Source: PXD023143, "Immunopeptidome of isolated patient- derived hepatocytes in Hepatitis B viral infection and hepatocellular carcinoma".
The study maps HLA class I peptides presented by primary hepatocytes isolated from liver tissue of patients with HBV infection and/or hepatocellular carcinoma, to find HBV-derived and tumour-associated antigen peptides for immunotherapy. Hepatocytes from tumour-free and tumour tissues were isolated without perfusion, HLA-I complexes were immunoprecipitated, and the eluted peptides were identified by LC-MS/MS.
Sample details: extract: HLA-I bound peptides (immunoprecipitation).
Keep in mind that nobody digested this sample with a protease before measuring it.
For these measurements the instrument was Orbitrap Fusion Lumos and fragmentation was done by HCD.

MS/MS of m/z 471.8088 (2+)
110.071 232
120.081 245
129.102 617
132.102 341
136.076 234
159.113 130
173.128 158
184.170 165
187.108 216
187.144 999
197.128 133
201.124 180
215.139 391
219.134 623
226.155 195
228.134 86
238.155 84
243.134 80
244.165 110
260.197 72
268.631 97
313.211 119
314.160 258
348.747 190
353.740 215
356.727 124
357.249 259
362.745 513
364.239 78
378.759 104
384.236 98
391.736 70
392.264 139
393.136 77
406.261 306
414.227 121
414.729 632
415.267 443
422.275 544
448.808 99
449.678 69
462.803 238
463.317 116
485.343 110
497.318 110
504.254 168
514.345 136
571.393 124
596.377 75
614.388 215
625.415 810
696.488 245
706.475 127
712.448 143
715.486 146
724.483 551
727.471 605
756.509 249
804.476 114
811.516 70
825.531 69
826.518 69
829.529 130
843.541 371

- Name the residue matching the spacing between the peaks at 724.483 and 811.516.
  The gap is 87.033, which matches serine (S), residue mass 87.032.

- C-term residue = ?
  Leucine or isoleucine, written L/I.

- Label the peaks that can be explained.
  132.102 [y_1], 159.113 [int. VS-CO], 187.108 [int. VS], 201.124 [y_2-H2O], 215.139 [y_4-NH3 2+], 219.134 [y_2], 228.134 [b_2], 313.211 [b_5 2+], 353.740 [b_6-H2O 2+], 362.745 [b_6 2+], 384.236 [b_3], 406.261 [b_7 2+], 422.275 [y_7 2+], 462.803 [precursor-H2O 2+], 497.318 [b_4], 625.415 [b_5], 696.488 [a_6], 706.475 [b_6-H2O], 715.486 [y_6], 724.483 [b_6], 811.516 [b_7], 825.531 [y_7-H2O], 826.518 [y_7-NH3], 843.541 [y_7]

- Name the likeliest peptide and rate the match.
  VQRIKVSL
How sure: 0.99
Next best: none

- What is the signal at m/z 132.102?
  The peak at m/z 132.102 is y_1: the last residue (L), charge 1+.